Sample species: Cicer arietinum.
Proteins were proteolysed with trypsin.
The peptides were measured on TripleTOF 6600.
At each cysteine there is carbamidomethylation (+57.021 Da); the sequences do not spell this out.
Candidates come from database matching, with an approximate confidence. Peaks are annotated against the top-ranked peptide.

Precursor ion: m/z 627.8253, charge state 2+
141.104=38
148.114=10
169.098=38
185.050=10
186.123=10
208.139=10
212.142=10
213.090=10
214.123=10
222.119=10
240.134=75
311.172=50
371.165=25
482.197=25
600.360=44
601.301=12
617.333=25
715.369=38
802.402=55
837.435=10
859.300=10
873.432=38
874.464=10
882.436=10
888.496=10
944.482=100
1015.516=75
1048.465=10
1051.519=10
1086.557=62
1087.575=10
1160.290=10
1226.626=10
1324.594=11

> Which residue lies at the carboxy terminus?
Arginine, symbol R.

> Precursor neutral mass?
From (m/z − 1.00728) × 2 we get 1253.636 Da.

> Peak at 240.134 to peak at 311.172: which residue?
The step is 71.038; alanine (A) has residue mass 71.037 and matches it.

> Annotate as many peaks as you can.
715.37: y6+ | 802.40: y7+ +S | 873.43: y8+ +A | 944.48: y9+ +A | 1015.52: y10+ +A | 1086.56: y11+ +A | 169.10: b2+ +AP | 240.13: b3+ +A | 311.17: b4+ +A | 141.10: a2+ | 212.14: a3+

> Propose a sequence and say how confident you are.
APAAAASDSIQPR - 99%

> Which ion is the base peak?
Assignment for m/z 944.482: y9+, i.e. the last 9 residues (AASDSIQPR), charge 1+.

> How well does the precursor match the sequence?
The theoretical m/z is 627.8255, which gives an error of -0.3 ppm.

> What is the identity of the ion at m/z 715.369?
m/z 715.369 represents y6+, namely the last 6 residues (DSIQPR), charge 1+.

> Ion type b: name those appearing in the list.
b2, b3 and b4.